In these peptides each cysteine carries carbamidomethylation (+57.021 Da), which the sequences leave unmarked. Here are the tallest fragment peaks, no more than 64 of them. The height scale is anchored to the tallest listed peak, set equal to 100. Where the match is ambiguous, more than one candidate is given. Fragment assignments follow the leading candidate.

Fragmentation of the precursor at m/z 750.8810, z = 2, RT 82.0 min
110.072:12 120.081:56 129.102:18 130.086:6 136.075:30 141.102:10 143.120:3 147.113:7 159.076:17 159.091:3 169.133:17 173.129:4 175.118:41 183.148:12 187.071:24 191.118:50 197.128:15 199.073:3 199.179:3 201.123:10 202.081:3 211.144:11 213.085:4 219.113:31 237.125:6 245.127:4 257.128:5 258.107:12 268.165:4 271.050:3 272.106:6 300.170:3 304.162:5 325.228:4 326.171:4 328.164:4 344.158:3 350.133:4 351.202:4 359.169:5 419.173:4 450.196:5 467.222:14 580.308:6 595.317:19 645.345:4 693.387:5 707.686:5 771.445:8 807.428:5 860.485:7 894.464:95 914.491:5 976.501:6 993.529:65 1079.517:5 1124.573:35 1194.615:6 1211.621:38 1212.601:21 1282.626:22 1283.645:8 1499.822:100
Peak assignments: 175.118 [y1], 304.162 [y2], 467.222 [y3], 580.308 [y4], 693.387 [y5], 807.428 [y6], 894.464 [y7], 993.529 [y8], 1124.573 [y9], 1211.621 [y10], 1282.626 [y11], 219.113 [b2], 450.196 [y3-NH3], 976.501 [y8-NH3], 359.169 [b4-H2O], 191.118 [a2], 159.076 [AS internal], 202.081 [SN internal], 120.081 [F immonium], 136.075 [Y immonium]
Interpretation: AFASMVSNLLYER 99%
Chemical formula: C67H105N17O20S
Mass error: +2.1 ppm
Bond coverage: 11 of 12
Source protein: Proteasome subunit beta (552579, A0A7M7TG32)
Protein positions: 86-98
Protein's organism: Apis mellifera
Neutral mass: 1499.747 Da
Residues the ladder does not order: A1-F2

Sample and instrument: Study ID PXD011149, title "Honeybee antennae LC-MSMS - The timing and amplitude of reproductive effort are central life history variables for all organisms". The specimen is from Apis mellifera. For digestion, trypsin was used. The mass spectrometer was Q Exactive.